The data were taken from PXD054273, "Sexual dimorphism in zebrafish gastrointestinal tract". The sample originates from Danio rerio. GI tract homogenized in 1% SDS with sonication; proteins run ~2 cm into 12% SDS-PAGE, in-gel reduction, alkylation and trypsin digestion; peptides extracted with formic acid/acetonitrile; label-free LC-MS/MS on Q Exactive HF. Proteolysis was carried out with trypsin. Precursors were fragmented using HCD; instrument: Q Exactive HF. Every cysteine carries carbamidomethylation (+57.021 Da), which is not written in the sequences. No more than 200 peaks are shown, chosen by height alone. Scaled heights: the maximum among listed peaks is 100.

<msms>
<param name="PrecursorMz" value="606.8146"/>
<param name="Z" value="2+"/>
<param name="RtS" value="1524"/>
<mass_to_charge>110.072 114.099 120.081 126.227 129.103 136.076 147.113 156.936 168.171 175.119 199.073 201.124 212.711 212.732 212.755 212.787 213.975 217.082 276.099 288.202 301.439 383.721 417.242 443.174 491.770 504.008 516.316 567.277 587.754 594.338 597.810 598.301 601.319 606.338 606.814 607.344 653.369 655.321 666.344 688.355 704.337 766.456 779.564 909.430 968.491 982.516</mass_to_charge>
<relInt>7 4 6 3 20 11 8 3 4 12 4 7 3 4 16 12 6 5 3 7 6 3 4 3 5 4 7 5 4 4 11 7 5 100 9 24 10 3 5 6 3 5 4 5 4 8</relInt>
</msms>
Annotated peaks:
110.072	immonium H
175.119	y1
288.202	y2
417.242	y3
491.770	y8^2
516.316	y4
597.810	precursor-18^2
598.301	precursor-17^2
606.814	precursor^2
653.369	y5
766.456	y6
982.516	y8
Matches: {"ETSELHVELR": "99%"}
PTMs: none; Formula: C51H85N15O19; Calculated monoisotopic mass: 1211.6146 Da; Mass error: +0.0 ppm; Bond coverage: 7 of 9; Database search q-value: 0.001; Protein: Myosin-11a isoform X1 (myh11a, A0A8M9QFE6); Species: Danio rerio; Order not fixed by the main ion series: E1-T2, S3-E4